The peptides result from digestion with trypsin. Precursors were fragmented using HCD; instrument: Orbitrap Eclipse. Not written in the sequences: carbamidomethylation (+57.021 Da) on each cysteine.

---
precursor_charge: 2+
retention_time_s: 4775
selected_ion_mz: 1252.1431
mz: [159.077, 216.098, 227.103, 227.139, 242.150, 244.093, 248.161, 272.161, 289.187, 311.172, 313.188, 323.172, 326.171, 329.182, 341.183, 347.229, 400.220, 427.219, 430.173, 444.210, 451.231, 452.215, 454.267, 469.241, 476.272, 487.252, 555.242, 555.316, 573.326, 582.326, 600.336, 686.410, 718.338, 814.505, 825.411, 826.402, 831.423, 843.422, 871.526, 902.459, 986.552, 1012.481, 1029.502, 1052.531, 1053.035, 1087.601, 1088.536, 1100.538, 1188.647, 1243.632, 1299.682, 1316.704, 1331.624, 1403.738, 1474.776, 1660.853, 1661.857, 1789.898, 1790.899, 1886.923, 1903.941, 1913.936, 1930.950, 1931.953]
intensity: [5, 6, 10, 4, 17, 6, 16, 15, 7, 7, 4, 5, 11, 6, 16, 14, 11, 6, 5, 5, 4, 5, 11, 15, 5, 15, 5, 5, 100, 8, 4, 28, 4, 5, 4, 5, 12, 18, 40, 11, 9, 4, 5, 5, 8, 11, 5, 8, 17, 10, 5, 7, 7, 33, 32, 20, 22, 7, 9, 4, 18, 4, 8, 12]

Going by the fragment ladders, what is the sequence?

With m/z 1252.1431 and charge 2+, the precursor has a neutral mass of 2502.272 Da.

y ladder (C-terminus first), start = water + proton (19.018):
y2 248.161: +229.143 = possibly K + T
y3 347.229: +99.068 = V
y4 476.272: +129.043 = E
y5 573.326: +97.054 = P
y6 686.410: +113.084 = L/I
y7 814.505: +128.095 = K
y8 871.526: +57.021 = G
y9 986.552: +115.026 = D
y10 1087.601: +101.049 = T
y11 1188.647: +101.046 = T
y12 1316.704: +128.057 = Q
y13 1403.738: +87.034 = S
y14 1474.776: +71.038 = A
y15 1660.853: +186.077 = W
y16 1789.898: +129.045 = E
y17 1903.941: +114.043 = N
Difference between MH+ and the last y ion: 599.34 = an unresolved gap

Reading the b ions from the N-terminus, with a proton (1.007) as the start:
b2 159.077: +158.070 = possibly A + S, or G + T
b3 272.161: +113.084 = L/I
b4 400.220: +128.059 = Q
b5 487.252: +87.032 = S
b6 600.336: +113.084 = L/I
b8 843.422: +243.086 = possibly D + Q, or E + N, or G + W
b9 1029.502: +186.080 = W
b10 1100.538: +71.036 = A
b ion 1930.950: +830.412 = an unresolved gap

What the steps support is (158.070 Da)LQSLNEWASQTTDGKLPEV(229.143 Da); they leave the rest open. Each L may be isoleucine.

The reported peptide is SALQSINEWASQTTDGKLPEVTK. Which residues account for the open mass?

SA accounts for the 158.070 gap (calc. 158.069).
TK accounts for the 229.143 gap (calc. 229.143).
The peptide's calculated mass is 2502.260 Da.

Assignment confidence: high, 99%
Fragment ions: 248.16 (y2); 347.23 (y3); 476.27 (y4); 573.33 (y5); 686.41 (y6); 814.51 (y7); 871.53 (y8); 986.55 (y9); 1087.60 (y10); 1188.65 (y11); 1316.70 (y12); 1403.74 (y13); 1474.78 (y14); 1660.85 (y15); 1789.90 (y16); 1903.94 (y17); 1052.53 (y19++); 159.08 (b2); 272.16 (b3); 400.22 (b4); 487.25 (b5); 600.34 (b6); 843.42 (b8); 1029.50 (b9); 1100.54 (b10); 1930.95 (b18); 555.32 (y5-H2O); 1299.68 (y12-NH3); 1886.92 (y17-NH3); 469.24 (b5-H2O); 582.33 (b6-H2O); 825.41 (b8-H2O); 826.40 (b8-NH3); 1012.48 (b9-NH3); 1913.94 (b18-NH3); 1243.63 (precursor-NH3++); 216.10 (internal QS); 227.10 (internal PE); 242.15 (internal LQ); 244.09 (internal NE); 311.17 (internal LQS-H2O); 313.19 (internal ALQ); 326.17 (internal PEV); 329.18 (internal LQS); 427.22 (internal PEVT); 430.17 (internal NEW); 444.21 (internal SINE); 1053.04 (y19++ 13C); 1661.86 (y15 13C); 1790.90 (y16 13C); 1931.95 (b18 13C)